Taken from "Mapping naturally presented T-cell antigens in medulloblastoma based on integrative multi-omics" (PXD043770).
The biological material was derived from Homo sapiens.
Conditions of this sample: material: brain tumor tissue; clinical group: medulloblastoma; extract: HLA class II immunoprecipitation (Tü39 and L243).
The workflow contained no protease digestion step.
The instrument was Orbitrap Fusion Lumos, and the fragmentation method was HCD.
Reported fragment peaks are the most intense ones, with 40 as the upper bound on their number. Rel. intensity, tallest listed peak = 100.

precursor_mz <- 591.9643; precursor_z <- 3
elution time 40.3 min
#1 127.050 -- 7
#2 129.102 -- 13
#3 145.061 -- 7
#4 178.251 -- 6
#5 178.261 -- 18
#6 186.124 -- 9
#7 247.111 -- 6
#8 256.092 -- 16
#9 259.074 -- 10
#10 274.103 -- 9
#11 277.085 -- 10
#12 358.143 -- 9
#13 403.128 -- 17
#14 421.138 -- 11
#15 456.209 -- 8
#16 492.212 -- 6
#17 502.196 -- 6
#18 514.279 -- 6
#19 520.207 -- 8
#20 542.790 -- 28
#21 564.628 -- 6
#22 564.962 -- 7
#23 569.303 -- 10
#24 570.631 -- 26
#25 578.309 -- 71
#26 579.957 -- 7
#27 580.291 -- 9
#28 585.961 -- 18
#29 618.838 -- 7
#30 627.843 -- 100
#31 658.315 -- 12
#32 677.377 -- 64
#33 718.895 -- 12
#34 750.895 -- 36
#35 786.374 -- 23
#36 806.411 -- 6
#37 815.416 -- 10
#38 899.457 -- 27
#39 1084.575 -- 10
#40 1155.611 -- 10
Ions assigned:
mz,ion
658.315,y6
786.374,y7
899.457,y8
514.279,y9 2+
1084.575,y10
542.790,y10 2+
1155.611,y11
578.309,y11 2+
627.843,y12 2+
677.377,y13 2+
750.895,y14 2+
815.416,y15 2+
145.061,b2
274.103,b3
421.138,b4
520.207,b5
569.303,y11-H2O 2+
618.838,y12-H2O 2+
718.895,y14-CH4SO 2+
806.411,y15-H2O 2+
127.050,b2-H2O
256.092,b3-H2O
403.128,b4-H2O
456.209,b5-CH4SO
502.196,b5-H2O
492.212,a5
570.631,precursor-CH4SO 3+
585.961,precursor-H2O 3+
186.124,int. GK
247.111,int. M(ox)V
259.074,int. EM(ox)-H2O
277.085,int. EM(ox)
Rank 1: GSEM(ox)VVAGKLQDRGPDV
Chance of being right: 0.99
Mods: oxidation on M4
Monoisotopic mass: 1772.8727 Da
Precursor error: -0.9 ppm
Intensity explained: 89%
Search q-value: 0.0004